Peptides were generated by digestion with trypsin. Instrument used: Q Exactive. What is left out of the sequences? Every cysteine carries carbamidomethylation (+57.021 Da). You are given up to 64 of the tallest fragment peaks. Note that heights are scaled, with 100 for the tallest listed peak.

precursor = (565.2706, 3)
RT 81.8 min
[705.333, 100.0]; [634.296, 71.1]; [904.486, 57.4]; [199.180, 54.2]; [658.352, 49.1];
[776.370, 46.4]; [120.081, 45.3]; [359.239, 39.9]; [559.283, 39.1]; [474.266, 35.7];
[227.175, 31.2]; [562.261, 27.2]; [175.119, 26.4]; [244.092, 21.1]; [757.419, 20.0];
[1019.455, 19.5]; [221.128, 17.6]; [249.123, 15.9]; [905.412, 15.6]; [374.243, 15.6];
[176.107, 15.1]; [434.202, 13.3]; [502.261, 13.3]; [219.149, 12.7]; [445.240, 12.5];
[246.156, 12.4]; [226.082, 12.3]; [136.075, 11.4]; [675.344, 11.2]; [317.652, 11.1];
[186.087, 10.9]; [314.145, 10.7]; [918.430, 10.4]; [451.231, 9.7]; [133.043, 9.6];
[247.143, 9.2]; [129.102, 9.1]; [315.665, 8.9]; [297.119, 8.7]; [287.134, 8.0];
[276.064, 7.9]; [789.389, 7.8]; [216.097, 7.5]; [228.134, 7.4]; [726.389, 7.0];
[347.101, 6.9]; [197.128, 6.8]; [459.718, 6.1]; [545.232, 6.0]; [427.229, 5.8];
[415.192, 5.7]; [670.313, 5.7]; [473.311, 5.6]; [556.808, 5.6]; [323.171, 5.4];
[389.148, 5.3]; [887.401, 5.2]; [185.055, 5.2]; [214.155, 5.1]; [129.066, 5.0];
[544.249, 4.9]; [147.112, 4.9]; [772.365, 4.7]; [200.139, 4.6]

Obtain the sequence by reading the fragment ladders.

Precursor m/z = 565.2706, charge = 3+, neutral mass = 1692.790 Da.

y ions, from the C-terminus, starting at water plus a proton (19.018):
y1 175.119: +156.101 = R
y2 246.156: +71.037 = A
y3 359.239: +113.083 = L/I
y4 474.266: +115.027 = D
y5 634.296: +160.030 = C(+57.02)
y6 705.333: +71.037 = A
y7 776.370: +71.037 = A
y8 905.412: +129.042 = E
y9 1019.455: +114.043 = N
Final y -> MH+: 674.34 = a gap, not read here

The b series goes from the N-terminus, and its starting value is a proton (1.007):
b2 249.123: +248.116 = a gap that could be F + T
b4 434.202: +185.079 = a gap that could be A + N, or G + Q
b5 562.261: +128.059 = Q
b6 675.344: +113.083 = L/I
b7 789.389: +114.045 = N
b8 918.430: +129.041 = E

Combined: [248.116 Da][185.079 Da]QLNEAACDLAR. These steps give only the mass of each gap. Any L could be I.

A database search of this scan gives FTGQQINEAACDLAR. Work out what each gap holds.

- FT: calculated 248.116, observed 248.116
- GQ: calculated 185.080, observed 185.079
Whole peptide: calculated 1692.789 Da, measured 1692.790.

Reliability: 99%
Assigned peaks: Imm-F at 120.081, Imm-C(cam) at 133.043, y1 at 175.119, int. GQ at 186.087, int. IN-28 at 200.139, int. NE-28 at 216.097, a2 at 221.128, int. NE-18 at 226.082, int. IN at 228.134, int. NE at 244.092, y2 at 246.156, b2 at 249.123, int. CD at 276.064, int. TGQ at 287.134, int. GQQ at 314.145, y5(2+) at 317.652, int. ACD at 347.101, y3 at 359.239, int. CDL at 389.148, int. TGQQ at 415.192, int. GQQI at 427.229, b4 at 434.202, y4 at 474.266, b5-18 at 544.249, b5-17 at 545.232, b5 at 562.261, y5 at 634.296, b6 at 675.344, y6 at 705.333, b7-17 at 772.365, y7 at 776.370, b7 at 789.389, y8-18 at 887.401, y8 at 905.412, b8 at 918.430, y9 at 1019.455
Further peaks fit a co-eluting peptide: IIFVVGGPGSGK [z=2] - y1 at 147.112, b2 at 227.175, b3 at 374.243, y5 at 445.240, b4 at 473.311, y6 at 502.261, y7 at 559.283, y8 at 658.352, y9 at 757.419, y10 at 904.486